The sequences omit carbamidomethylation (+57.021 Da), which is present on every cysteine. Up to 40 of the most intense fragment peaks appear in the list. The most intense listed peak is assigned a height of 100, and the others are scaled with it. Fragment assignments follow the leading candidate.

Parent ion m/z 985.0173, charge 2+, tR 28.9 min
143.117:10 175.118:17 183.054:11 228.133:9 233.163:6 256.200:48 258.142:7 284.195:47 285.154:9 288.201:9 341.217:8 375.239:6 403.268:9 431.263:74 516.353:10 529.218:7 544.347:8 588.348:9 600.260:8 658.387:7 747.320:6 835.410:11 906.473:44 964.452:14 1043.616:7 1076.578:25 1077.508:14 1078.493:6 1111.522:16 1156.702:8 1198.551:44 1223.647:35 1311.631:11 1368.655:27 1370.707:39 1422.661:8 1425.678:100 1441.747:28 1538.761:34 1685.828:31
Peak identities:
ion	m/z
y1+	175.118
y2+	288.201
y7+	835.410
y8+	964.452
y9+	1111.522
y10+	1198.551
y11+	1311.631
y12+	1368.655
y13+	1425.678
y14+	1538.761
y15+	1685.828
b2+	284.195
b3+	431.263
b4+	544.347
b6+	658.387
a1+	143.117
a2+	256.200
a3+	403.268
a4+	516.353
int(IGG)	228.133
int(GLS)	258.142
int(IGGL)	341.217
Peptide call: [+42.0106]-KLFIGGLSFETTEESLR
Probability correct: 98%
Molecular formula: C89H141N21O29
Calculated mass: 1968.0204 Da
Explained intensity: 67%
Species: Homo sapiens
Measured neutral mass: 1968.020 Da

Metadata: Organism(s): Homo sapiens. Conditions of this sample: run type: fraction series; strain: Jurkat; material: cell lysate; extract: ubiquitinated peptides (COFRADIC enrichment); method: Q Exactive. Digestion protease: trypsin. Spectra were acquired by HCD fragmentation.